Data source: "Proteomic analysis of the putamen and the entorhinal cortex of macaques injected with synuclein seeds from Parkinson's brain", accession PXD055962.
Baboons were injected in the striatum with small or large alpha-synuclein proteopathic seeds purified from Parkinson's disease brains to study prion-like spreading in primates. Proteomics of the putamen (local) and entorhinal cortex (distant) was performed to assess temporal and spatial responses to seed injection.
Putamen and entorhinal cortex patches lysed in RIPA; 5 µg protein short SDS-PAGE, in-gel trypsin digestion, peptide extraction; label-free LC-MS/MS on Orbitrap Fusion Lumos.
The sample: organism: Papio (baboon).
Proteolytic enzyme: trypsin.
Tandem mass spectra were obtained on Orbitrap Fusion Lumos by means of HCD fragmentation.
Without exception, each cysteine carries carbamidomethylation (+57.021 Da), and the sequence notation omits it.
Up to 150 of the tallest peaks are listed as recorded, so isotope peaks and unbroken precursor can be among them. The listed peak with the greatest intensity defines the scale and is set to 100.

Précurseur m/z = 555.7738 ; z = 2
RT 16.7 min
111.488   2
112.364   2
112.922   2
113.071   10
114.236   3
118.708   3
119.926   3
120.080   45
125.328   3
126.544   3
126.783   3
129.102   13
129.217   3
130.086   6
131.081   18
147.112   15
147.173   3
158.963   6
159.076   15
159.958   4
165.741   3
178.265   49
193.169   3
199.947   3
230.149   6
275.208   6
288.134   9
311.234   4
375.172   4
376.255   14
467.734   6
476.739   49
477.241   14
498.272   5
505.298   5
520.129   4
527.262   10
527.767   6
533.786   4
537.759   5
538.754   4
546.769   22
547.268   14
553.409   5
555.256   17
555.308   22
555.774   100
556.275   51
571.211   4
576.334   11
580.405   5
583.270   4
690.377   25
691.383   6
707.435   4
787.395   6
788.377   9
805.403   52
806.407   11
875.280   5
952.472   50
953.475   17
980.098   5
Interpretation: GTFDNAETKK
P(correct): 99%
Formula: C47H75N13O18; Calculated monoisotopic mass: 1109.5353 Da; Mass error: -2.0 ppm; Cleavages seen: 9 of 9; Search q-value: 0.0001; Source protein: Cytoplasmic dynein 1 heavy chain 1 (DYNC1H1, A0A2I3M4W4); Residues: 1091-1100
Ion assignments:
imm. F 120.080
y(1)-H2O 129.102
y(1)-NH3 130.086
a(2) 131.081
y(1) 147.112
b(2) 159.076
int(TK) 230.149
y(2) 275.208
b(3)-H2O 288.134
y(3) 376.255
y(8)-H2O 2+ 467.734
y(8) 2+ 476.739
y(8) 2+ isotope 477.241
y(4) 505.298
y(9) 2+ 527.262
y(9) 2+ isotope 527.767
parent-H2O 2+ 546.769
parent-H2O 2+ isotope 547.268
parent 2+ 555.774
parent 2+ isotope 556.275
y(5) 576.334
y(6) 690.377
y(6) isotope 691.383
y(7)-H2O 787.395
y(7)-NH3 788.377
y(7) 805.403
y(7) isotope 806.407
y(8) 952.472
y(8) isotope 953.475